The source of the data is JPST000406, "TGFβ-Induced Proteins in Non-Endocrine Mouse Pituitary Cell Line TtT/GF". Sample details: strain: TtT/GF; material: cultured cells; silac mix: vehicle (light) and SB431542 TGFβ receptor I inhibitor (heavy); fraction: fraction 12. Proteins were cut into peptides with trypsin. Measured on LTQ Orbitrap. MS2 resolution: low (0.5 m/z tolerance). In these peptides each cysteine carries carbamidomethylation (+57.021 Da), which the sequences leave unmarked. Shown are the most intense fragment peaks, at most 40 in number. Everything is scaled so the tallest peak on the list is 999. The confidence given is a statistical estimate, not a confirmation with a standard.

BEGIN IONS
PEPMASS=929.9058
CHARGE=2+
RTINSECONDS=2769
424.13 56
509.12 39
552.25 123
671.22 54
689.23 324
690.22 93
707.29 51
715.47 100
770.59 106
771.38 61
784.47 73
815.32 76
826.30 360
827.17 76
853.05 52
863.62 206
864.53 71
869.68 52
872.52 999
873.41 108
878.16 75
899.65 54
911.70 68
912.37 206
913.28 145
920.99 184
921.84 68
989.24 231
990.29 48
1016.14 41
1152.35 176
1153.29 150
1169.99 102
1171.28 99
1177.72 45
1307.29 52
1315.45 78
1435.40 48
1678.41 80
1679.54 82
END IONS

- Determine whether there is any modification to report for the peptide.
  Yes, as follows: a heavy SILAC label on R13.

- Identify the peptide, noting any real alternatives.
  {"DWQNYYYHHQQDR[+6.0201]": "99%"}

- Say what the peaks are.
  424.13 = y3; 552.25 = y4; 671.22 = y5-H2O; 689.23 = y5; 707.29 = b5; 715.47 = y10++; 826.30 = y6; 827.17 = y6 M+1; 853.05 = b6-NH3; 872.52 = y12++; 920.99 = precursor-H2O++; 989.24 = y7; 990.29 = y7 M+1; 1016.14 = b7-NH3; 1152.35 = y8; 1307.29 = b9; 1315.45 = y9; 1435.40 = b10; 1678.41 = b12; 1679.54 = b12 M+1

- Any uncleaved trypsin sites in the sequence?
  None were missed.

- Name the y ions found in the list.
  y3, y4, y5, y6, y7, y8, y9, y10 and y12.

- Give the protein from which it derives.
  Heterogeneous nuclear ribonucleoprotein U-like protein 2 (Hnrnpul2, Q00PI9), residues 719 to 731.